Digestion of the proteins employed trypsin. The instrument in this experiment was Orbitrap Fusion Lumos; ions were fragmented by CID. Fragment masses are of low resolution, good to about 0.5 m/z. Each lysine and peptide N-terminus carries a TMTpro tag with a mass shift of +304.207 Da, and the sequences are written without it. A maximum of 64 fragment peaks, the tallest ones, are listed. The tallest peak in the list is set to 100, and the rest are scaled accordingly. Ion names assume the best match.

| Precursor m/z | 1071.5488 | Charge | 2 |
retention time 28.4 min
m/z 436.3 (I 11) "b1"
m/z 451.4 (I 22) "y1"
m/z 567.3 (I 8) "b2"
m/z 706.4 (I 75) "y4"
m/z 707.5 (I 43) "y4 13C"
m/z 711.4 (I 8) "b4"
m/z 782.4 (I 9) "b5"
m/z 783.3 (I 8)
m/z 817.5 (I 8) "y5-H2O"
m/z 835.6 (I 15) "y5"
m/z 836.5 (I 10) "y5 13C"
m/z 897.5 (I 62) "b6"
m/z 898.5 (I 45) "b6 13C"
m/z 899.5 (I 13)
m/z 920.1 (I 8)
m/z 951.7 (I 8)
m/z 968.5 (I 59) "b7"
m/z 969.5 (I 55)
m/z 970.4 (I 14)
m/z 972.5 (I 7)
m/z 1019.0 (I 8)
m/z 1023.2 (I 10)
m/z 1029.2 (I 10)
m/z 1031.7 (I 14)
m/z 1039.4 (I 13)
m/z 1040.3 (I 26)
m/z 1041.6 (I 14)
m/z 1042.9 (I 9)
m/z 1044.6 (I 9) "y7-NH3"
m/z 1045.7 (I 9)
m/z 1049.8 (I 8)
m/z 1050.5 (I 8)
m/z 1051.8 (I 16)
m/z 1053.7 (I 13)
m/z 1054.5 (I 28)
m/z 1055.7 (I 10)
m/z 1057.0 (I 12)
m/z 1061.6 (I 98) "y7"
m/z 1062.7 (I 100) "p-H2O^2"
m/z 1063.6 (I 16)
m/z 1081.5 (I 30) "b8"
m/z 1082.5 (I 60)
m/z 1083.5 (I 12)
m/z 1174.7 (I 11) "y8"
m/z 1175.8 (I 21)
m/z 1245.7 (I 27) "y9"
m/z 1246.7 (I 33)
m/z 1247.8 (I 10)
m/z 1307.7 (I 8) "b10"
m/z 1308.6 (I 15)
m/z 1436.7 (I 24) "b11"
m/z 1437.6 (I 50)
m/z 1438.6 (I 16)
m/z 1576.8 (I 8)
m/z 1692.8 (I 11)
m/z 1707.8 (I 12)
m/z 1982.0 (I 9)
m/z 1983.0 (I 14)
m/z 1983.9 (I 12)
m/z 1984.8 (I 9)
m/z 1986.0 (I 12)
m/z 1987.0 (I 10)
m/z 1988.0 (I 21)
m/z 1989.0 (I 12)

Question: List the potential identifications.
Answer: MMGSADALPEEPSAK
Confidence: confident, 99%